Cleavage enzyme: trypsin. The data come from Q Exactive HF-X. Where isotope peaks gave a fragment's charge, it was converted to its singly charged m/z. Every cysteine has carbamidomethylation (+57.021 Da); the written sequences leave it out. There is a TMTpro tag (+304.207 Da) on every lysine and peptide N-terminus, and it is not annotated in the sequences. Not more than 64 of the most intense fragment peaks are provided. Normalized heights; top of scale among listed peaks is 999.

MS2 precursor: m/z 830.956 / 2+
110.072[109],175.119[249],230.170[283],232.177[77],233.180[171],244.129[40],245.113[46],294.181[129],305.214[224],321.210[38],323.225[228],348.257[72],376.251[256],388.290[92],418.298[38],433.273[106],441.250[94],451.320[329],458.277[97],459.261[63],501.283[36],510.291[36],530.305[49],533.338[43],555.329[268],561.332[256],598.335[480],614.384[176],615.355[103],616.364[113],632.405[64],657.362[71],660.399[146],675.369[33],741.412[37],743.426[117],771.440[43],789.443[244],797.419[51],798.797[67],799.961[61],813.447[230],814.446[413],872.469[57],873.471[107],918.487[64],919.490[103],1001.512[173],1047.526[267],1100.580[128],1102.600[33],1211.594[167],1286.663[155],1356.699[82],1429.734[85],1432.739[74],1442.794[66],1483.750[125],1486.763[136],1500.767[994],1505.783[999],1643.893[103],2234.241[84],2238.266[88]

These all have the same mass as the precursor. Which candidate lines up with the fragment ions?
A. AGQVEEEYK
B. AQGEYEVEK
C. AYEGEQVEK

Chosen: A (AGQVEEEYK). Tally of matched b and y ions: 13 for A, 4 for B and 2 for C.

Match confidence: very strong
Peak annotations: 305.214 = intact tag, 348.257 = a1, 376.251 = b1, 433.273 = b2, 451.320 = y1, 533.338 = a3, 561.332 = b3, 614.384 = y2, 632.405 = a4, 660.399 = b4, 743.426 = y3, 771.440 = b5-H2O, 789.443 = b5, 872.469 = y4, 918.487 = b6, 1001.512 = y5, 1047.526 = b7, 1100.580 = y6